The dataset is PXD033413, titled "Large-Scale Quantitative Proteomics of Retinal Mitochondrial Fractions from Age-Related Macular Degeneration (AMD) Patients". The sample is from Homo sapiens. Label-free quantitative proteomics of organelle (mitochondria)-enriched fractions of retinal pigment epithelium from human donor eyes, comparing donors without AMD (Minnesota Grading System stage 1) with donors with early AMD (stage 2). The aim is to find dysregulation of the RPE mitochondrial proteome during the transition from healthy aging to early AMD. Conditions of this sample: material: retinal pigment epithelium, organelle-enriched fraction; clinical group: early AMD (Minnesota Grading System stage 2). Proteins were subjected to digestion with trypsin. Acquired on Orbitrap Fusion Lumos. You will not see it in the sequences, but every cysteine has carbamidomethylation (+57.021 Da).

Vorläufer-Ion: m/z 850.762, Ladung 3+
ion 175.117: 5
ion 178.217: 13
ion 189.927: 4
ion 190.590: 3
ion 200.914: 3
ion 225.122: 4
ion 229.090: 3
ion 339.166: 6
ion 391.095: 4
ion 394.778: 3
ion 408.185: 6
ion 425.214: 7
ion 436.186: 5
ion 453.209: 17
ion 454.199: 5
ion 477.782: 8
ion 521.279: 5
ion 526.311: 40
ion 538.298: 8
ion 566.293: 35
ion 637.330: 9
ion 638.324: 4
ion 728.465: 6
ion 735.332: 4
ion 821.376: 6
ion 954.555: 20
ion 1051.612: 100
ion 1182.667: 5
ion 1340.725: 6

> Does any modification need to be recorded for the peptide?
Yes, the following: cyclisation to pyroglutamate on the N-terminus.

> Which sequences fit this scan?
[-17.0265]-QLNNLADSIEEGTMPPELVEVIR (99%)

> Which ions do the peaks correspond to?
y1 175.117
b2 225.122
b3 339.166
a4 425.214
b4-NH3 436.186
b4 453.209
y8++ 477.782
y9++ 526.311
a5 538.298
b5 566.293
b6 637.330
y6 728.465
b7-NH3 735.332
b8-H2O 821.376
y8 954.555
y9 1051.612
y12 1340.725

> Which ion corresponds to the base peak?
The peak at m/z 1051.612 belongs to y9, i.e. the last 9 residues (PPELVEVIR), charge 1+.